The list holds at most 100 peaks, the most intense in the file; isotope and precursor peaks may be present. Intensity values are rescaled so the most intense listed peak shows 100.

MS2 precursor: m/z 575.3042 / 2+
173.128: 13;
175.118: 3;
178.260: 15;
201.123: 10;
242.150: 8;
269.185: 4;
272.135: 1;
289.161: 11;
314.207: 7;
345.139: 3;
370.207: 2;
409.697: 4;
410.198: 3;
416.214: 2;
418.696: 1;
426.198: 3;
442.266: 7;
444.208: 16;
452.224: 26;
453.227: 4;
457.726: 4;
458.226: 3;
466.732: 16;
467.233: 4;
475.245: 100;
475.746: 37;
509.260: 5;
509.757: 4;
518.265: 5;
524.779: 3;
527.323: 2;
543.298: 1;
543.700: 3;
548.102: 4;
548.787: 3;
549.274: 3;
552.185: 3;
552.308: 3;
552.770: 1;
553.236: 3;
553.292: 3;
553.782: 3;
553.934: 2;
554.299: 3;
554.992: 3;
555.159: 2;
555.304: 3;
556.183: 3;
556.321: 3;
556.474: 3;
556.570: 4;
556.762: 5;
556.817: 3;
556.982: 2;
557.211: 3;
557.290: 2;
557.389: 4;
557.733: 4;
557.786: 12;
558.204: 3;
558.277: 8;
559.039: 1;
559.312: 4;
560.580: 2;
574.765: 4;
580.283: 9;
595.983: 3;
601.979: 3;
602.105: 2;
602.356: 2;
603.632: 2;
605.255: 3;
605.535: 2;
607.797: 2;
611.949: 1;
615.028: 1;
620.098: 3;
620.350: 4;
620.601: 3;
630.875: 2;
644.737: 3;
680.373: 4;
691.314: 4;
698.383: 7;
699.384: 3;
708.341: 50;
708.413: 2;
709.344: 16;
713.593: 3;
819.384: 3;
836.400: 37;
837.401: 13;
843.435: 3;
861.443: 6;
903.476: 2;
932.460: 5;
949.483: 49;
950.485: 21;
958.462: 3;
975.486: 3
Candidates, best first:
#1 TVLQQQYNR - 99%
Mods: none
Theoretical neutral mass: 1148.5938 Da
Bonds covered: 8 of 8
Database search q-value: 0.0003
Taxon: Homo sapiens
Order taken from the database: none
Explained peaks: 173.128 (a2) | 175.118 (y1) | 201.123 (b2) | 242.150 (int. LQ) | 272.135 (y2-NH3) | 289.161 (y2) | 314.207 (b3) | 370.207 (int. LQQ) | 442.266 (b4) | 452.224 (y3) | 453.227 (y3 M+1) | 466.732 (y7-NH3++) | 467.233 (y7-NH3++ M+1) | 475.245 (y7++) | 475.746 (y7++ M+1) | 524.779 (y8++) | 552.308 (b5-H2O) | 553.292 (b5-NH3) | 580.283 (y4) | 680.373 (b6-H2O) | 691.314 (y5-NH3) | 698.383 (b6) | 699.384 (b6 M+1) | 708.341 (y5) | 709.344 (y5 M+1) | 836.400 (y6) | 837.401 (y6 M+1) | 843.435 (b7-H2O) | 861.443 (b7) | 932.460 (y7-NH3) | 949.483 (y7) | 950.485 (y7 M+1) | 958.462 (b8-NH3) | 975.486 (b8)

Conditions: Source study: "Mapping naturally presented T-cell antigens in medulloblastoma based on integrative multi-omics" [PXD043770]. The biological material was derived from Homo sapiens. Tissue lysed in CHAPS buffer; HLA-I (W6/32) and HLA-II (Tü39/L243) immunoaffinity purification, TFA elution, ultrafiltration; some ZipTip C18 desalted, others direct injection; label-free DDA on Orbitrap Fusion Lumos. Sample conditions: material: brain tumor tissue; clinical group: medulloblastoma; extract: HLA class I immunoprecipitation (W6/32). Keep in mind that nobody digested this sample with a protease before measuring it. The spectra come from Orbitrap Fusion Lumos, and fragmentation was by CID.